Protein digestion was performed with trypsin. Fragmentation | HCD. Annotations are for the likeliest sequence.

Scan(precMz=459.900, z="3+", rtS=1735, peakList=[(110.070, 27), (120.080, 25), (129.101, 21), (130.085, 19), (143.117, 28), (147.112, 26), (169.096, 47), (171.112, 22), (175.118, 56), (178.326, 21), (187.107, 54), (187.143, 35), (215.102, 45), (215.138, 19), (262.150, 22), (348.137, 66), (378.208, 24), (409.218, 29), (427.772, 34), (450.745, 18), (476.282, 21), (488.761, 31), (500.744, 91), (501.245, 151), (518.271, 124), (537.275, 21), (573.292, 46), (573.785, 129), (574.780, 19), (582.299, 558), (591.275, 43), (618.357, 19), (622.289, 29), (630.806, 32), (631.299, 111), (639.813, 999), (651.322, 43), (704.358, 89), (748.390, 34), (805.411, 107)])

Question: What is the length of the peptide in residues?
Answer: The peptide is 11 residues long.

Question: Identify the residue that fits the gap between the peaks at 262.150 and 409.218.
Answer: Gap: 147.068 | Match: phenylalanine (F) | Residue mass: 147.068

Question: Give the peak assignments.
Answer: 120.080 -> imm. F, 175.118 -> y1, 187.107 -> a2, 215.102 -> b2, 262.150 -> y2, 409.218 -> y3, 518.271 -> y8²⁺, 537.275 -> y4, 573.292 -> y9-H2O²⁺, 573.785 -> y9-NH3²⁺, 582.299 -> y9²⁺, 630.806 -> y10-H2O²⁺, 631.299 -> y10-NH3²⁺, 639.813 -> y10²⁺, 651.322 -> y5

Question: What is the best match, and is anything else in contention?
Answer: VDQDRINQFSR - 99%

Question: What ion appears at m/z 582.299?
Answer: Peak at m/z 582.299, assigned y9²⁺: the last 9 residues (QDRINQFSR), charge 2+.

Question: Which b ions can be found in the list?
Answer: b2.

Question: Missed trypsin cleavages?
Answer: 1 found, after R5.